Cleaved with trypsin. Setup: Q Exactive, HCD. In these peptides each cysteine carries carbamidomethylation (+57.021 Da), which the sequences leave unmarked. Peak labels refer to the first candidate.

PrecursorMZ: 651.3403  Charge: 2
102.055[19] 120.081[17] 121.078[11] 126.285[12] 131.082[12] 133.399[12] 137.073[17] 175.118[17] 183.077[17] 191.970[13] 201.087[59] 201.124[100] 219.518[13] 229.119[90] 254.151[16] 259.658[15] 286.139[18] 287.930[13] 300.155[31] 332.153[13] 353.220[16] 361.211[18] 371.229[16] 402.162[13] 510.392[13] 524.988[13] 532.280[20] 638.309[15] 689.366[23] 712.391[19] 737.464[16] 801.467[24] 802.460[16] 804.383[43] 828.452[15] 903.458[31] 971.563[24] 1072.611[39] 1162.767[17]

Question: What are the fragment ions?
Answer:
- a1, 102.055
- b2-18, 183.077
- b2, 201.087
- internal VDA, 286.139
- b3, 300.155
- y3, 361.211
- y6, 689.366
- y7, 804.383
- y8, 903.458

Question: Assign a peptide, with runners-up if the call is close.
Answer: EAVVVDAAWDVK 99%

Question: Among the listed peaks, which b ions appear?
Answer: b2 and b3.

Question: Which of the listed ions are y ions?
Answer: y3, y6, y7 and y8.